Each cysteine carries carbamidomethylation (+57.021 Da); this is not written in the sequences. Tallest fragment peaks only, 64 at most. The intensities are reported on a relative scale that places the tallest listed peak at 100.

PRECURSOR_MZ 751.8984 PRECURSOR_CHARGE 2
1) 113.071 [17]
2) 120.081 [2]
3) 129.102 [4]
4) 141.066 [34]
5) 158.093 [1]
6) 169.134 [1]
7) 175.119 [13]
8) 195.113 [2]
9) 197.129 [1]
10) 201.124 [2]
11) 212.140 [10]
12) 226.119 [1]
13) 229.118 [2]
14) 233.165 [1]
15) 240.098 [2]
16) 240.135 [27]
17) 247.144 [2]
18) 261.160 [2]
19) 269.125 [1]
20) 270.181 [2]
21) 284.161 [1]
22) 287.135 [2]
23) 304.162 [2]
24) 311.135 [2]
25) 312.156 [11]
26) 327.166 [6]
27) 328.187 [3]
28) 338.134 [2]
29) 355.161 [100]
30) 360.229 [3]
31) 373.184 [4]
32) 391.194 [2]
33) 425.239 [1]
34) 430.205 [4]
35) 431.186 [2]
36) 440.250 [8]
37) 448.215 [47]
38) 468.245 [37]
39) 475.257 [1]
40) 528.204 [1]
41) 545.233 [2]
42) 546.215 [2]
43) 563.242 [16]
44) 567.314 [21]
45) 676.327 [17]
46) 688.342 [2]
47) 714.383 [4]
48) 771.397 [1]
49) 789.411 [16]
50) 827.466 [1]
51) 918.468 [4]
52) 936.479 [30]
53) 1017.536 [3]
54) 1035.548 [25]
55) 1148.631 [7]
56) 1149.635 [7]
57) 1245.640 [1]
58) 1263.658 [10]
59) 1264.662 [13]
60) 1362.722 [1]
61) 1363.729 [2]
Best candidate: [+43.0058]-PVDIVFLLDGSER (secure)
Modifications: carbamylation on the N-terminus
Chemical formula: C67H107N17O22
Calculated monoisotopic mass: 1501.7777 Da
Matched intensity: 93%
Bonds covered: 12 of 12
Protein match: Collagen alpha-2(VI) chain (COL6A2, P12110)
Organism: Homo sapiens
Precursor neutral mass: 1501.782 Da
Residues whose order the peaks leave open: none
Annotation: a(1)+ (113.071), imm. F (120.081), b(1)+ (141.066), y(1)-NH3+ (158.093), y(1)+ (175.119), int DI-CO (201.124), a(2)+ (212.140), int DI (229.118), int FL-CO (233.165), b(2)+ (240.135), int VF (247.144), int FL (261.160), y(2)-NH3+ (287.135), y(2)+ (304.162), a(3)+ (327.166), int VDI (328.187), b(3)+ (355.161), int IVF (360.229), y(3)-H2O+ (373.184), y(3)+ (391.194), y(4)-H2O+ (430.205), y(4)-NH3+ (431.186), a(4)+ (440.250), y(4)+ (448.215), b(4)+ (468.245), int DIVF (475.257), y(5)-H2O+ (545.233), y(5)-NH3+ (546.215), y(5)+ (563.242), b(5)+ (567.314), y(6)+ (676.327), b(6)+ (714.383), y(7)-H2O+ (771.397), y(7)+ (789.411), b(7)+ (827.466), y(8)-H2O+ (918.468), y(8)+ (936.479), y(9)-H2O+ (1017.536), y(9)+ (1035.548), y(10)+ (1148.631), y(10)+ iso1 (1149.635), y(11)-H2O+ (1245.640), y(11)+ (1263.658), y(11)+ iso1 (1264.662), y(12)+ (1362.722)

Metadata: Sample organism: Homo sapiens. Conditions of this sample: clinical group: histologically normal; time: fetal; material: placenta; extract: basic reversed-phase peptide fractionation; method: basic reversed-phase fractionation, LTQ Orbitrap Elite; fraction: 13. Protease: trypsin. How were the ions fragmented? By HCD.